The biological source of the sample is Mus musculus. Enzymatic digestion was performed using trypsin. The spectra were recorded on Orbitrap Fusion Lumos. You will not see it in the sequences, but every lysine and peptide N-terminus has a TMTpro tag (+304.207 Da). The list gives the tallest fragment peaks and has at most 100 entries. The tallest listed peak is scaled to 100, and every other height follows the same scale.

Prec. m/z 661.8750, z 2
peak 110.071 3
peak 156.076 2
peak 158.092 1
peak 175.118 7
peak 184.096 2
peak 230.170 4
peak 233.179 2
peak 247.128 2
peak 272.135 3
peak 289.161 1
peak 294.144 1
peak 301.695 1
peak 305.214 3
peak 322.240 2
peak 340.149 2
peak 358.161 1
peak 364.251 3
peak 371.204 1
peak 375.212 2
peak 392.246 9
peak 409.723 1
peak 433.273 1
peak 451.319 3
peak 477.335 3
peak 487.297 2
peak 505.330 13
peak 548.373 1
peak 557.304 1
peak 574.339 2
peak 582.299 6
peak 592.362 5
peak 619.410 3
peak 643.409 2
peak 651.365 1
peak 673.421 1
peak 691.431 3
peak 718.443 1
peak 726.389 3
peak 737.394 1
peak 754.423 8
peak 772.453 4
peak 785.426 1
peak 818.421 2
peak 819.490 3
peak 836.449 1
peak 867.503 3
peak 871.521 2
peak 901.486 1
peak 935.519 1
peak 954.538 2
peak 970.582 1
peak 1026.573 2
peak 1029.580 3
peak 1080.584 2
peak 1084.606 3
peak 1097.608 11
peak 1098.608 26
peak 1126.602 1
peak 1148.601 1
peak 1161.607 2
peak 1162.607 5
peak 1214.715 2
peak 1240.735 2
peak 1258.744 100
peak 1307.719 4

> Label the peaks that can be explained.
y1 at 175.118; y2 at 289.161; y4 at 487.297; y7 at 818.421; b1 at 392.246; b2 at 505.330; b5 at 836.449; b6 at 935.519; y1-NH3 at 158.092; y2-NH3 at 272.135; y3-NH3 at 371.204; y5-NH3 at 557.304; y7-CH4SO at 754.423; y8-CH4SO at 867.503; b5-CH4SO at 772.453; b6-CH4SO at 871.521; b7-CH4SO at 970.582; a1 at 364.251; a2 at 477.335; intact tag at 305.214

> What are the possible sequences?
- SLPM[Oxidation]SVVNR, 99%

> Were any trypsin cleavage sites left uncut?
The peptide contains none.

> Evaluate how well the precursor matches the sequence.
Referenced to the computed m/z of 661.8747, the error is +0.4 ppm.

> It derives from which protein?
Ferrochelatase, mitochondrial (Fech, P22315), residues 263 to 271.

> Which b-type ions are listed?
b1, b2, b5 and b6.